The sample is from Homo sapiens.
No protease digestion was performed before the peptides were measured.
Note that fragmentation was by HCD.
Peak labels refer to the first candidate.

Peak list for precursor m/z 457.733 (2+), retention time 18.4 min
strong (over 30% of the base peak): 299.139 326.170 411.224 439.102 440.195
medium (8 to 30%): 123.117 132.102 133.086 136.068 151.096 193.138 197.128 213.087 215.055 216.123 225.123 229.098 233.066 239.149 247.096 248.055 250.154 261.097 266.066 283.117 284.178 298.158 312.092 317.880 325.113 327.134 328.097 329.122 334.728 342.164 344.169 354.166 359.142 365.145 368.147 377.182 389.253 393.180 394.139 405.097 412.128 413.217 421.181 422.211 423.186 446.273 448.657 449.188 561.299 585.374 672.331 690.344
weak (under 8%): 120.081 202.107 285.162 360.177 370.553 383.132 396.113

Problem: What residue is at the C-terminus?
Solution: Residue: leucine or isoleucine (L/I).

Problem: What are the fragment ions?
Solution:
132.102 y1
197.128 a2
225.123 b2
326.170 a3
354.166 b3
389.253 y3
446.273 y4
561.299 y5
672.331 y6-H2O
690.344 y6

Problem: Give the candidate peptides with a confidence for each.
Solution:
* [Gln->pyro-Glu]-QLEDGRTL	99%

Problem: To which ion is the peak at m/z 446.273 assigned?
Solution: The peak at m/z 446.273 comes from y4, that is, the last 4 residues (GRTL), charge 1+.

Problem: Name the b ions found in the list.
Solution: b2 and b3.